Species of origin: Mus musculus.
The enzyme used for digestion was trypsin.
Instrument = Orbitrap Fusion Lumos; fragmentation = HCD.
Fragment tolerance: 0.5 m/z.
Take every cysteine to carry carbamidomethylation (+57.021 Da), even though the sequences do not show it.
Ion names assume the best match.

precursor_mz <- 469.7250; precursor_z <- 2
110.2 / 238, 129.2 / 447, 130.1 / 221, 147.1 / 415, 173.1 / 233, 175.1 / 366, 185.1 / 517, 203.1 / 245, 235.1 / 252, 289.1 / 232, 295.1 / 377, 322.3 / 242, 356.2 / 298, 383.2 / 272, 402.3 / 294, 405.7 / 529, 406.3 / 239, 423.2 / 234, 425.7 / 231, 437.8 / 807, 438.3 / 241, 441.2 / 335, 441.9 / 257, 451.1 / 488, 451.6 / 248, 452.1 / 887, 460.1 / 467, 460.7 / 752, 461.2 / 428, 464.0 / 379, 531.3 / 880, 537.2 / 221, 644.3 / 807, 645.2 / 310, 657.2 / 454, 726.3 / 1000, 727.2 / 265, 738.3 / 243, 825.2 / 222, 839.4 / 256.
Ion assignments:
| m/z | ion |
|---|---|
| 175.1 | y1 +R |
| 289.1 | y2 +N |
| 402.3 | y3 +L |
| 531.3 | y4 +E |
| 644.3 | y5 +L |
| 295.1 | b2 +M(ox)M(ox) |
| 537.2 | b4 +LE |
| 460.7 | parent-H2O++ |
| 645.2 | y5 isotope |
Putative IDs:
1. M(ox)M(ox)LELNR [99%]
Mods: oxidation on M1 and oxidation on M2
Formula: C37H67N11O13S2
Calculated mass: 937.4361 Da
Mass error: -0.7 ppm
Source protein: IQ calmodulin-binding motif-containing protein 1 (Iqcb1, Q8BP00)
Residues the ladder does not order: none